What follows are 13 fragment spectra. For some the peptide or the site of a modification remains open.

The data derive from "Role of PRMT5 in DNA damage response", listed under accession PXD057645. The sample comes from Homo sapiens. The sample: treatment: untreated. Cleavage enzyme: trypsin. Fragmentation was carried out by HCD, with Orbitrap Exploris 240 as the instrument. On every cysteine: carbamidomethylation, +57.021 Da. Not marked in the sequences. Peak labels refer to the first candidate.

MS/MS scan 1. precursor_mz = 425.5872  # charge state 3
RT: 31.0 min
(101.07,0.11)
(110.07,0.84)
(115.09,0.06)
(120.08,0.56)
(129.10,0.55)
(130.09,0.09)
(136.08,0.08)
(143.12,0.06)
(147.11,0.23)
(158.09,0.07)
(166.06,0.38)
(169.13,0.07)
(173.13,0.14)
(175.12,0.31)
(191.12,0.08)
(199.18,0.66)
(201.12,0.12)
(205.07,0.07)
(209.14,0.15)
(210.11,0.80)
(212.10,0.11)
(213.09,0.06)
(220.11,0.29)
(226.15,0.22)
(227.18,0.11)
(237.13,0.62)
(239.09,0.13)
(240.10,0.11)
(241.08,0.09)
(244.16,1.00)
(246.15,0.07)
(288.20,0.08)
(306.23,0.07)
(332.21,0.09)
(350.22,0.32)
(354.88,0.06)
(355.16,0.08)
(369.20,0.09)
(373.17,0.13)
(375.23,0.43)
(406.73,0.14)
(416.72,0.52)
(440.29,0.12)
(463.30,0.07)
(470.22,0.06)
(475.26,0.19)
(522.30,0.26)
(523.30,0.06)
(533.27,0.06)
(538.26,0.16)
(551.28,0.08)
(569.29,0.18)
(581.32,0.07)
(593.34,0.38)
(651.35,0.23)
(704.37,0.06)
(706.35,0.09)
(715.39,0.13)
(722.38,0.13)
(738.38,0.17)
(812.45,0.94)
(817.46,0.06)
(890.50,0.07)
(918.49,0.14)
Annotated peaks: no ion series assigned
Best hit: unidentified

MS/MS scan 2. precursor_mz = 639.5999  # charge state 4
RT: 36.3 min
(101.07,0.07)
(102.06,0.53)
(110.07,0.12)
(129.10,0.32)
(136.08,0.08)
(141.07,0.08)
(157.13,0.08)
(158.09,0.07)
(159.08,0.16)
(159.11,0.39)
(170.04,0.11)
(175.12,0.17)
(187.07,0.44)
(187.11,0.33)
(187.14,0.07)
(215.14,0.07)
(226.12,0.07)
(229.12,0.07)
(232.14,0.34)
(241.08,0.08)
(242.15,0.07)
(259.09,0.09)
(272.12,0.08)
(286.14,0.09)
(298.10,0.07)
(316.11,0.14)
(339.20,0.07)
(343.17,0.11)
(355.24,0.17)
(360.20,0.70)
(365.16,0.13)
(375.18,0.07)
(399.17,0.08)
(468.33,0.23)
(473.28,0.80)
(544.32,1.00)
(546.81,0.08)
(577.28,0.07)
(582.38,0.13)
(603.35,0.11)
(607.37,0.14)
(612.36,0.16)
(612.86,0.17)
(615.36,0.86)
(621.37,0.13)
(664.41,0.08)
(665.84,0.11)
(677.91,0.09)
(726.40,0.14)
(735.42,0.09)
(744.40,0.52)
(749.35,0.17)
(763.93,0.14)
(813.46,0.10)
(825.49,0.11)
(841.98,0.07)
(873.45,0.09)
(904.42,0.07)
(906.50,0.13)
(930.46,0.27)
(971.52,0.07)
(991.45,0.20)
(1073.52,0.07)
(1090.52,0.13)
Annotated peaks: no ion series assigned
Best hit: no confident match

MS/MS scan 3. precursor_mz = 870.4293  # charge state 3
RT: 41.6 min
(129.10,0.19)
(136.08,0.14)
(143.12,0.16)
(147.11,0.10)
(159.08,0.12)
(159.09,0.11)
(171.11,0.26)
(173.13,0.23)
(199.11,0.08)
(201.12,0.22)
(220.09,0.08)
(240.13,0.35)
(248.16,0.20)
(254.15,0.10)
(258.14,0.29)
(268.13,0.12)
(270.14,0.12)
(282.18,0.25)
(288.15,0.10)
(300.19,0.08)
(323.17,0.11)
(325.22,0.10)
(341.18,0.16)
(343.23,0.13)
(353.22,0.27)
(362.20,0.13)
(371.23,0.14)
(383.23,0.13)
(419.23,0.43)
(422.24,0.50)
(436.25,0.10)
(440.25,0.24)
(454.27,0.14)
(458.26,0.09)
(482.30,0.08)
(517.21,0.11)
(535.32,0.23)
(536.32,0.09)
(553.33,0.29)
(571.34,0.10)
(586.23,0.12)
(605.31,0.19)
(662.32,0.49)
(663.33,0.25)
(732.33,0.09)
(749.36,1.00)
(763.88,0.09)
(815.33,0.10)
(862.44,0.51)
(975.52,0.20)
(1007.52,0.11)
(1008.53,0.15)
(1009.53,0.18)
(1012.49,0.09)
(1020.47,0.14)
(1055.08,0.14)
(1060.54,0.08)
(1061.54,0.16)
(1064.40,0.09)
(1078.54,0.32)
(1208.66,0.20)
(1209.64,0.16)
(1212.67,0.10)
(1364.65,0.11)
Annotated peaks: no ion series assigned
Best hit: unidentified

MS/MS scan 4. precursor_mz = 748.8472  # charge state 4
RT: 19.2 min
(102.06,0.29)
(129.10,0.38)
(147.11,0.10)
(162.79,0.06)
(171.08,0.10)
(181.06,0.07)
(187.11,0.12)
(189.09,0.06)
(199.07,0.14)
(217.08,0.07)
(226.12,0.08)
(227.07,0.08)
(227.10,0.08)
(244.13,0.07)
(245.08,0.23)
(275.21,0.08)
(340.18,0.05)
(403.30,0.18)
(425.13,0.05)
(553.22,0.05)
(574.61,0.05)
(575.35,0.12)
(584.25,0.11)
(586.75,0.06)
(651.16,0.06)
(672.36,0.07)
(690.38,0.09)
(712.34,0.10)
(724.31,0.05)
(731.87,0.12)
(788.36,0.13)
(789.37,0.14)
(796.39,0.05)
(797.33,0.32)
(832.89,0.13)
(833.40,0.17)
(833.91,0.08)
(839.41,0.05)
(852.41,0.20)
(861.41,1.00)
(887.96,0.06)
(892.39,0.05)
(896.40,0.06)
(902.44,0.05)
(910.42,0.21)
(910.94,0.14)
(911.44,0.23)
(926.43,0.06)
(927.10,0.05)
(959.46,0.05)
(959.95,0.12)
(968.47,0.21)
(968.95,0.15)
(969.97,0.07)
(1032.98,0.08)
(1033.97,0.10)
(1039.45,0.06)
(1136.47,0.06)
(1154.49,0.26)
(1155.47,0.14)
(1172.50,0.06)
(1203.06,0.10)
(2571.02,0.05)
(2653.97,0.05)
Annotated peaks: no ion series assigned
Best hit: no reliable match

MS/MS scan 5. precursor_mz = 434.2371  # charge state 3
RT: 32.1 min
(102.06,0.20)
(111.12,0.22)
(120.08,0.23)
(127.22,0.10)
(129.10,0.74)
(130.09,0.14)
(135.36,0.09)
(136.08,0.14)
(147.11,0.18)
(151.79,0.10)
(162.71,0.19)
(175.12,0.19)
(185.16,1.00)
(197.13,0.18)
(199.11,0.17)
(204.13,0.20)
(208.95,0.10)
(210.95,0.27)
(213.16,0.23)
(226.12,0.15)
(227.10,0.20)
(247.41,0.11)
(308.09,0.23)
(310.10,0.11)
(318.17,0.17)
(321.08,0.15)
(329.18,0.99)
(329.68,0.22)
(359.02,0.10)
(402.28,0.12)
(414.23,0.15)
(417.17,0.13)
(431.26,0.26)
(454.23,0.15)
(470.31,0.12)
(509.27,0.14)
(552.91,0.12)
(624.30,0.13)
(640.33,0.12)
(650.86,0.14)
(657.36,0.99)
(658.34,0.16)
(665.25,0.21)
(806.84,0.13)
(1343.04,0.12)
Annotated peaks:
147.11	y1
204.13	y2
318.17	y4
657.36	y8
329.18	y8 2+
129.10	y1-H2O
130.09	y1-NH3
640.33	y8-NH3
102.06	imm(E)
Best hit: TVSERAKPGGGGGK [25%]

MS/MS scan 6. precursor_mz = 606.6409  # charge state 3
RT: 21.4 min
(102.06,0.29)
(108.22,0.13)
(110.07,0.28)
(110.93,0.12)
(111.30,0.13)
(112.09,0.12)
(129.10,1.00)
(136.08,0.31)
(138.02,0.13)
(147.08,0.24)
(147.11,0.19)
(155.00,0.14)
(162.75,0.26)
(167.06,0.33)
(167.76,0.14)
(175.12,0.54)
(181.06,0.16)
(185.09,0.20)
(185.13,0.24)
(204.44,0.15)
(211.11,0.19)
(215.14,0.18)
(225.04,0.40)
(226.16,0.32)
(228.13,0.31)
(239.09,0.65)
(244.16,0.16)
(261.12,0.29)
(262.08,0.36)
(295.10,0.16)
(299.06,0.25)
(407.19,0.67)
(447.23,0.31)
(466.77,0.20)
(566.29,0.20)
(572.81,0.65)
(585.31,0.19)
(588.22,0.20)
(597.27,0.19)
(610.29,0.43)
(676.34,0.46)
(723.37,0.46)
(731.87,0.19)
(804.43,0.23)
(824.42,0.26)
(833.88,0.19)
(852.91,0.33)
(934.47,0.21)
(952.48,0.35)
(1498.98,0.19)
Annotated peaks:
175.12	y1
676.34	y5
804.43	y6
466.77	y7 2+
572.81	y9 2+
852.91	y14 2+
228.13	b2
211.11	b2-NH3
102.06	imm(E)
112.09	imm(R-NH3)
Best hit: LNETTDPDKKQMLER [95%]
Theoretical neutral mass: 1816.8989 Da

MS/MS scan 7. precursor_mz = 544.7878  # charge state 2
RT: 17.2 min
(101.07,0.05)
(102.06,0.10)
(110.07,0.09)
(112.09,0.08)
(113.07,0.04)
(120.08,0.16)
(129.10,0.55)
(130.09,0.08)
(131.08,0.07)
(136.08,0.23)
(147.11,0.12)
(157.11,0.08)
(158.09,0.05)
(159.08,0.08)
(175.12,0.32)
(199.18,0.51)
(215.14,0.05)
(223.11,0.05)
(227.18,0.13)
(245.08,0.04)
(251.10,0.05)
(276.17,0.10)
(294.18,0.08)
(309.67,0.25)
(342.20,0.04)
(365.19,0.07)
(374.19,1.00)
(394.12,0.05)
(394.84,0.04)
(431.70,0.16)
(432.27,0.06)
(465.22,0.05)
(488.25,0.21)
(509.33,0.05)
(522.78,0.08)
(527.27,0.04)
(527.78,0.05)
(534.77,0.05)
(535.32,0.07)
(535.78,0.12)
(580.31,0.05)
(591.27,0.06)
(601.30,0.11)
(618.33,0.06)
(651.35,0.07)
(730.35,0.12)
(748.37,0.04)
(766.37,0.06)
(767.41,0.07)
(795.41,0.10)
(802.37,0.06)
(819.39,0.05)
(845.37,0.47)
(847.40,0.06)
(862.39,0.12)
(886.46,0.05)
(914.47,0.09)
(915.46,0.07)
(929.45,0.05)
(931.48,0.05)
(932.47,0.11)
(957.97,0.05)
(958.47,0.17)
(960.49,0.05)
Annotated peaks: no ion series assigned
Best hit: unknown

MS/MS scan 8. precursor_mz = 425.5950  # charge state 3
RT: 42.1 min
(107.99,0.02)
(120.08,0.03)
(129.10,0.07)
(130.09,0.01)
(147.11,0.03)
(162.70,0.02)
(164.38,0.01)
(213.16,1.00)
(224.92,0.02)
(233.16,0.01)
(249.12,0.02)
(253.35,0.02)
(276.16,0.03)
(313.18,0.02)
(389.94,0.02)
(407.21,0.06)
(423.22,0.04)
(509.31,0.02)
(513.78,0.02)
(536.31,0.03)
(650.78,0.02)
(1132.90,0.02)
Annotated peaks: no ion series assigned
Best hit: unassigned

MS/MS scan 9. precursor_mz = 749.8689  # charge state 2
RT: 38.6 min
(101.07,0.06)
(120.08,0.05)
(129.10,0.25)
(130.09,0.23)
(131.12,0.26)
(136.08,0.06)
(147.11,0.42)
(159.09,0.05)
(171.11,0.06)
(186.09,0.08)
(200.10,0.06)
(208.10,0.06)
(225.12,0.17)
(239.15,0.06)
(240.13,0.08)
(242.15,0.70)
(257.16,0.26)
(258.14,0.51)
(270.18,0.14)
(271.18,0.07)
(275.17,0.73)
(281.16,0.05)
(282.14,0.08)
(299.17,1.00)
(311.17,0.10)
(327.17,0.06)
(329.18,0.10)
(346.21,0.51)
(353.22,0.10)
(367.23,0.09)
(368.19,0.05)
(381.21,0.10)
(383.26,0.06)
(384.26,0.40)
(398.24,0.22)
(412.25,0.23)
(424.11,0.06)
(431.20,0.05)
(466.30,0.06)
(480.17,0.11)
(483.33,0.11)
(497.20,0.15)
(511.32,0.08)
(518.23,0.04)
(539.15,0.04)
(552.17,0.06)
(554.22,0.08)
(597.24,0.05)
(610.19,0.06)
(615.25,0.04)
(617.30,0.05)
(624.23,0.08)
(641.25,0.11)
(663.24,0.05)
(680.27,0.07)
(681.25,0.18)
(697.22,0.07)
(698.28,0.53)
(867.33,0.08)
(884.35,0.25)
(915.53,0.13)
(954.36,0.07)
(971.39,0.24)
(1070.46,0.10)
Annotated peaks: no ion series assigned
Best hit: no peptide assigned

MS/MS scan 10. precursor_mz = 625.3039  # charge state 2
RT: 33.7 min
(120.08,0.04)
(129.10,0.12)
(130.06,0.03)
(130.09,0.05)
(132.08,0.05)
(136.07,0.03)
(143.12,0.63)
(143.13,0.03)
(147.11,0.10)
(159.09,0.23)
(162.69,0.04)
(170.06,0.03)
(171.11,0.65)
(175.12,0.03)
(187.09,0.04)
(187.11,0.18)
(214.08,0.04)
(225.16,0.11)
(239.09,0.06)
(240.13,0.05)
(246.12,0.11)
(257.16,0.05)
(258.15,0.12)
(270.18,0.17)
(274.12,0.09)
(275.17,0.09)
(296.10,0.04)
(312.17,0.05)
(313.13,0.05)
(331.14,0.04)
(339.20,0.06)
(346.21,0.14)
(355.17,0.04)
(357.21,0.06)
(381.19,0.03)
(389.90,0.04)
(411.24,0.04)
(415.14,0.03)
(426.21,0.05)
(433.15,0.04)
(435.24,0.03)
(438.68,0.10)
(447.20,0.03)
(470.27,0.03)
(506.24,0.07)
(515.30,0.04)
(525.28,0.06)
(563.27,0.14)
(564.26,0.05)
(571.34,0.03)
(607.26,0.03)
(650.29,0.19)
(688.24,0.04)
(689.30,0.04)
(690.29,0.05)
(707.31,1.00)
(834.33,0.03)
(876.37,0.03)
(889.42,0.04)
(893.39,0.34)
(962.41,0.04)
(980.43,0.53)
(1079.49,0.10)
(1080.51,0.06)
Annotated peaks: no ion series assigned
Best hit: not identified

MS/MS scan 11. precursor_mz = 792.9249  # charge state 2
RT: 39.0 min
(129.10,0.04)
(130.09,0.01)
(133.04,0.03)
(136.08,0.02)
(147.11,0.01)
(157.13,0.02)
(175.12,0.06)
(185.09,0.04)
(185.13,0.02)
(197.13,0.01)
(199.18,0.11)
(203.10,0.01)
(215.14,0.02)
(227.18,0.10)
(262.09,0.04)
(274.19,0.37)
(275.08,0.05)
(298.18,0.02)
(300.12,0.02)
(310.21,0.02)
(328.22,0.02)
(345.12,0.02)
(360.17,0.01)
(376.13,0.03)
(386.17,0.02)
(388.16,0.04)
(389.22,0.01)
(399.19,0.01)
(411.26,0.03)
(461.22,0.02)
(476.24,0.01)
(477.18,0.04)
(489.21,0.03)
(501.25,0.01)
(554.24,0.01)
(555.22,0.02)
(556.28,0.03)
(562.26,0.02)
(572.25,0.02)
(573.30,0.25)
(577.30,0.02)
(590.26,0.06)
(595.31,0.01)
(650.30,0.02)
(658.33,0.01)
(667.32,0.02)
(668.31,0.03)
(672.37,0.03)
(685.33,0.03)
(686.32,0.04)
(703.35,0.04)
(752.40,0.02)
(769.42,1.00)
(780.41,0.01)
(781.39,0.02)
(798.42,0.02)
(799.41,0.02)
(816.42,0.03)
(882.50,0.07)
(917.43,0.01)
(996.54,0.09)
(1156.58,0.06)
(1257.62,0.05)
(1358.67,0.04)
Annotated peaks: no ion series assigned
Best hit: no reliable match

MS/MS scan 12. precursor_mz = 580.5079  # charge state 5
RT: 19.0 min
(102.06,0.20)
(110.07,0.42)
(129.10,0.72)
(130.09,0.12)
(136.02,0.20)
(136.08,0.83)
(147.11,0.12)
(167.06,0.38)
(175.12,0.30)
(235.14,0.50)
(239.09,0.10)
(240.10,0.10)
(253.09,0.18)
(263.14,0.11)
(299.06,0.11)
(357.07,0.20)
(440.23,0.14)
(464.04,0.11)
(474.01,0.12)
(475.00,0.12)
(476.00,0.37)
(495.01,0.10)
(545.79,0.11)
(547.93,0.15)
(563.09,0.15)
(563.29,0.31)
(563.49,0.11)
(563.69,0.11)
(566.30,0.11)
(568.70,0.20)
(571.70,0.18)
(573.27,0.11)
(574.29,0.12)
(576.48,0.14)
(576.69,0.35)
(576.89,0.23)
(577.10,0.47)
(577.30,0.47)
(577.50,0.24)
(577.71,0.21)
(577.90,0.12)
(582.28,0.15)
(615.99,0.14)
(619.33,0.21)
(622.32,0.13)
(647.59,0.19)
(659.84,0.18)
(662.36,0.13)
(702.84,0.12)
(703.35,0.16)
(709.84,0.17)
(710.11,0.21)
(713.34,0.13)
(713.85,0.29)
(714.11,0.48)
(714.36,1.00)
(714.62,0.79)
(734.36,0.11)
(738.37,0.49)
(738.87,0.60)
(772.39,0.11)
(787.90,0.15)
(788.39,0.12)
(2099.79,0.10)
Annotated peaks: no ion series assigned
Best hit: not identified

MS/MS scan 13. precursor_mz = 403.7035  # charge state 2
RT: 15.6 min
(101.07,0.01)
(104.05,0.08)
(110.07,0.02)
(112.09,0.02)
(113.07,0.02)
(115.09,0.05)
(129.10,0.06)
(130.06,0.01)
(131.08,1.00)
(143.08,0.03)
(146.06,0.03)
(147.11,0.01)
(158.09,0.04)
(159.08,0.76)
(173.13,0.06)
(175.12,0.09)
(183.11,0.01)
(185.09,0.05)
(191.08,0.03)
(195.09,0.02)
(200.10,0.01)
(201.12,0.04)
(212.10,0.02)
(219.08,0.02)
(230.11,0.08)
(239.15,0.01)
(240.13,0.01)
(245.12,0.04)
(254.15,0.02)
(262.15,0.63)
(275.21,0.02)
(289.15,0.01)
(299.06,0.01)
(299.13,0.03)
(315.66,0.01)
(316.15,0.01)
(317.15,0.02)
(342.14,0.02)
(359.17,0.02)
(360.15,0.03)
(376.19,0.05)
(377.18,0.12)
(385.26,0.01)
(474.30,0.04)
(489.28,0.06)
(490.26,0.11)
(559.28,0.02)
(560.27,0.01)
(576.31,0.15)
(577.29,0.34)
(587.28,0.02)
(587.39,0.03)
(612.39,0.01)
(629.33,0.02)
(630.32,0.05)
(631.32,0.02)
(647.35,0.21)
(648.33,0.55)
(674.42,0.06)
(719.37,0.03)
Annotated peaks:
175.12	y1
490.26	y4
648.33	y6
719.37	y7
159.08	b2
317.15	b4
158.09	y1-NH3
630.32	y6-H2O
315.66	y6-H2O 2+
299.13	b4-H2O
131.08	a2
289.15	a4
212.10	int. ATG-H2O
230.11	int. ATG
316.15	int. SEV
112.09	imm(R-NH3)
Best hit: SATGSEVR [40%]